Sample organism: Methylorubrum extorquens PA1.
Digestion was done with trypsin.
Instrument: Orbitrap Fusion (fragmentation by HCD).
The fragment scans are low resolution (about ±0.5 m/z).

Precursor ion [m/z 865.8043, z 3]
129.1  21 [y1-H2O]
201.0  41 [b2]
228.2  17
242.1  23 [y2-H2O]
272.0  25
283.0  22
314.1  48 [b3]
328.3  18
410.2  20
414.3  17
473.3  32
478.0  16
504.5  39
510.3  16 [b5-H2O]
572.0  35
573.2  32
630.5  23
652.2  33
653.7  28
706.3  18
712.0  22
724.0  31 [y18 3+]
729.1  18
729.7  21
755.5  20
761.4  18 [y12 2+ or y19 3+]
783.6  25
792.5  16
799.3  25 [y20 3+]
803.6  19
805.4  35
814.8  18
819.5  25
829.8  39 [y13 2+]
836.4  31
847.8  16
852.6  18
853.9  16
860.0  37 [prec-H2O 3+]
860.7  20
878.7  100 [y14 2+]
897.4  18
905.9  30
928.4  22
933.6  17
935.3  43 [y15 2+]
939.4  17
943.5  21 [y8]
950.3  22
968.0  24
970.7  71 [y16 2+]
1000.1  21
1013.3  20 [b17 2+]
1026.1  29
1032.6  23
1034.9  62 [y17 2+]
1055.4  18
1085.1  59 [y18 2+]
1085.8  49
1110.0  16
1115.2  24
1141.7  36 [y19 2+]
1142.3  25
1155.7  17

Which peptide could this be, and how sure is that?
{"AEILTQALPHMQRYDQEIVVIK": "near certain, 99%"}